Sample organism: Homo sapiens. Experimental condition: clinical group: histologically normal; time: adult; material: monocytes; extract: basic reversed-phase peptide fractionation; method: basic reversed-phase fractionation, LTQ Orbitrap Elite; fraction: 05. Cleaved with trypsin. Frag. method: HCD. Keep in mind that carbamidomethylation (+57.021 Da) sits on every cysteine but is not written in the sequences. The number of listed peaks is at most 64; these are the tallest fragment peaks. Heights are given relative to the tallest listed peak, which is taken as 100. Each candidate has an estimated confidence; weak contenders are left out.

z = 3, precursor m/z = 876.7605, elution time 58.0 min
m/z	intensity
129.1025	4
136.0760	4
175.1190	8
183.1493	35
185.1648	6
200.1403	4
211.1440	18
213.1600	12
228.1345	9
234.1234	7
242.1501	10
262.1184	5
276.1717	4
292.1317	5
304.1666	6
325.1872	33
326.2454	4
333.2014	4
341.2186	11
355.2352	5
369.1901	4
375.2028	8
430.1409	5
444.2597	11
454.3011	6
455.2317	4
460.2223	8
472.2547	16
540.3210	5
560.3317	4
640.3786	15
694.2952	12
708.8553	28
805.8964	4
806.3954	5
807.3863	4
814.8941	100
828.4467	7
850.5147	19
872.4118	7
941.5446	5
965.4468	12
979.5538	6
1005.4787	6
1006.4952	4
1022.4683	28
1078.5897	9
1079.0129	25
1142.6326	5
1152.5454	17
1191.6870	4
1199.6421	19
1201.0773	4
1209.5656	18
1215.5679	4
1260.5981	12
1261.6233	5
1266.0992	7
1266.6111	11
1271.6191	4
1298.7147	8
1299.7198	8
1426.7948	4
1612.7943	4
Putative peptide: PLNFLNWDPDRPSAPTIGGSSCAR, secure
Modifications: only the fixed ones | Molecular formula: C114H174N34O36S | Precursor mass error: +1.7 ppm | Explained intensity: 65% | Organism: Homo sapiens | Observed mass: 2627.260 Da
Peak labels: 175.1190 -> y1, 183.1493 -> a2, 200.1403 -> internal LN-CO, 211.1440 -> b2, 228.1345 -> internal LN, 234.1234 -> internal NF-CO, 262.1184 -> internal NF, 325.1872 -> b3, 369.1901 -> internal PDR, 375.2028 -> internal LNF, 444.2597 -> a4, 455.2317 -> b4-NH3, 472.2547 -> b4, 694.2952 -> y7, 708.8553 -> y14^2+, 805.8964 -> y16-H2O^2+, 806.3954 -> y16-H2O^2+ isotope, 814.8941 -> y16^2+, 872.4118 -> y17^2+, 965.4468 -> y18^2+, 1005.4787 -> y10, 1022.4683 -> y19^2+, 1079.0129 -> y20^2+, 1152.5454 -> y21^2+, 1209.5656 -> y22^2+, 1260.5981 -> y13, 1266.0992 -> y23^2+, 1266.6111 -> y23^2+ isotope